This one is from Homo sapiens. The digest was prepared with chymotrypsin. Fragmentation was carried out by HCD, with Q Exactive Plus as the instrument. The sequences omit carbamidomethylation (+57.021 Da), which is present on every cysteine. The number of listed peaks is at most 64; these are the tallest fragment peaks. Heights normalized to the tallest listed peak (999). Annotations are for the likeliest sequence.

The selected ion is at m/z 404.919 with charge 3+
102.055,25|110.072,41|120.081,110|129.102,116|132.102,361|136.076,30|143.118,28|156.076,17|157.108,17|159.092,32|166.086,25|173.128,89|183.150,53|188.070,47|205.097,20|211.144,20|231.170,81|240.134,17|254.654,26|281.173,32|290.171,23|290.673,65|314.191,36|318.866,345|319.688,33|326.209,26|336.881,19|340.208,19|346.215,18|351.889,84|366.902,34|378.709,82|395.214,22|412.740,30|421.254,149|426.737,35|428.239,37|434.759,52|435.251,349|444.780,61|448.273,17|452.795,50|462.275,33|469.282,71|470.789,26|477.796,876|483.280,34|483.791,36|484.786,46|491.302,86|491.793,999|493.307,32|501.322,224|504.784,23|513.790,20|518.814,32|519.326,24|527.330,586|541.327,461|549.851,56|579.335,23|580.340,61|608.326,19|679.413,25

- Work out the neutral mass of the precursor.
  (m/z − 1.00728) × 3 = 1211.735 Da.

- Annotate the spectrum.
  102.06: immonium E
132.10: y1
231.17: y2
314.19: b5^2
378.71: b6^2
426.74: b7-17^2
435.25: b7^2
483.28: b8-17^2
491.79: b8^2
541.33: b9^2

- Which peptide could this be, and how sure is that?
  1) RGKERELIVL (prob. 99%)

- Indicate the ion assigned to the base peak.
  The ion b8^2 gives the peak at m/z 491.793; it corresponds to the first 8 residues (RGKERELI), charge 2+.